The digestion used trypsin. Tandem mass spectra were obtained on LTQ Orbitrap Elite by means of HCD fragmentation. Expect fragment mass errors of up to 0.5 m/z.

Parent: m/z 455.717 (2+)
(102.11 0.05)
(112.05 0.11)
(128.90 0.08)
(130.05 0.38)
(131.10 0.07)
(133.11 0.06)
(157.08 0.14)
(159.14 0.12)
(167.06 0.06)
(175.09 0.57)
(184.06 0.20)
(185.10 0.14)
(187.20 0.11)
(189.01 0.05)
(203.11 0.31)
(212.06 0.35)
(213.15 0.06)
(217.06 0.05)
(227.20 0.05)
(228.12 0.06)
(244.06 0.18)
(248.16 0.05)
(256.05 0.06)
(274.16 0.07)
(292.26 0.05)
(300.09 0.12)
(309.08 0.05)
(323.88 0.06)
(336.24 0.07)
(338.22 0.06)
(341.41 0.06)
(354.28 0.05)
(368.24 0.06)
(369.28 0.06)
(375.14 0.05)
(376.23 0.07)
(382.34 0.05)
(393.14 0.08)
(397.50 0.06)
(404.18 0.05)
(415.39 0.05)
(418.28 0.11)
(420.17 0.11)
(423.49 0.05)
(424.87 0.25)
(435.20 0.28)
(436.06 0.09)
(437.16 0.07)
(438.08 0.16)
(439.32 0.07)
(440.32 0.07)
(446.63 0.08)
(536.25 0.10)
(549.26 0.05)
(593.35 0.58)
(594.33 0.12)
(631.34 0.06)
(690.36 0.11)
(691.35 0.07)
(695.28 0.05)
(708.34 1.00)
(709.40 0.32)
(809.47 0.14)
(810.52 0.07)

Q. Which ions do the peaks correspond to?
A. {"338.22": "y2+", "435.20": "y3+", "536.25": "y4+", "593.35": "y5+", "708.34": "y6+", "809.47": "y7+", "203.11": "b2+", "375.14": "b4+", "157.08": "y1-H2O+", "418.28": "y3-NH3+", "690.36": "y6-H2O+", "300.09": "b3-H2O+", "175.09": "y1+ or a2+", "436.06": "y3+ isotope", "594.33": "y5+ isotope", "709.40": "y6+ isotope", "810.52": "y7+ isotope"}

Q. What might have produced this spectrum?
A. TTDGTPYR [0.99]

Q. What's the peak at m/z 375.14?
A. The peak at m/z 375.14 comes from b4+, that is, the first 4 residues (TTDG), charge 1+.

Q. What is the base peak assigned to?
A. The ion y6+ gives the peak at m/z 708.34; it corresponds to the last 6 residues (DGTPYR), charge 1+.